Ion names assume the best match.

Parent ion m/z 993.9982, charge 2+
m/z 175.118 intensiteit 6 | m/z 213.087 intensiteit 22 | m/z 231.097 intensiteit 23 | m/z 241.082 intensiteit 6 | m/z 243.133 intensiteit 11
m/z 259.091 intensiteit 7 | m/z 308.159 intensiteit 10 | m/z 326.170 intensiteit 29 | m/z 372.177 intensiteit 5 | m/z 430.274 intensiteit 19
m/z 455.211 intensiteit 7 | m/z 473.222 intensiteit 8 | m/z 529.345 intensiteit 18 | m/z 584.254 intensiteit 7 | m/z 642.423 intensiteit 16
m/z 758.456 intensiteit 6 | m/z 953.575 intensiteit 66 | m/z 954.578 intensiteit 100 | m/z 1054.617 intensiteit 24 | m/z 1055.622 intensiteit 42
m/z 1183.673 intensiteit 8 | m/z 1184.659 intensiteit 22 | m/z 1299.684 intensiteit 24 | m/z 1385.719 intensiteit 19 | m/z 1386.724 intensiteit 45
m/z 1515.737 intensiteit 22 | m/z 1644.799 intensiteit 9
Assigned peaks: 175.118 (y_1+ +R) | 430.274 (y_4+ +AAL) | 529.345 (y_5+ +V) | 642.423 (y_6+ +I) | 953.575 (y_9+ +PVD) | 1054.617 (y_10+ +T) | 1183.673 (y_11+ +E) | 1385.719 (y_13+ +SD) | 231.097 (b_2+ +ET) | 473.222 (b_4+ +IE) | 213.087 (b_2-H2O+) | 326.170 (b_3-H2O+) | 455.211 (b_4-H2O+) | 584.254 (b_5-H2O+) | 241.082 (int EE-H2O) | 243.133 (int IE) | 259.091 (int EE) | 372.177 (int IEE)
Potential peptides:
* ETIEESDETPVDIVAALR - 0.99
PTMs: none | Molecular formula: C84H139N21O34 | Matched intensity: 52% | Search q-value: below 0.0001 | Taxon: Amycolatopsis mediterranei | Neutral mass: 1985.982 Da

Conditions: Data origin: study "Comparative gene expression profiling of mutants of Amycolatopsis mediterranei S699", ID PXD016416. Source organism: Amycolatopsis mediterranei S699. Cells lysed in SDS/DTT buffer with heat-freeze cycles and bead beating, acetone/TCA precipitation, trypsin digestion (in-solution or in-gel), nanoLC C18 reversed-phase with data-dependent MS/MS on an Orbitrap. The protease here was trypsin. Measured on Q Exactive.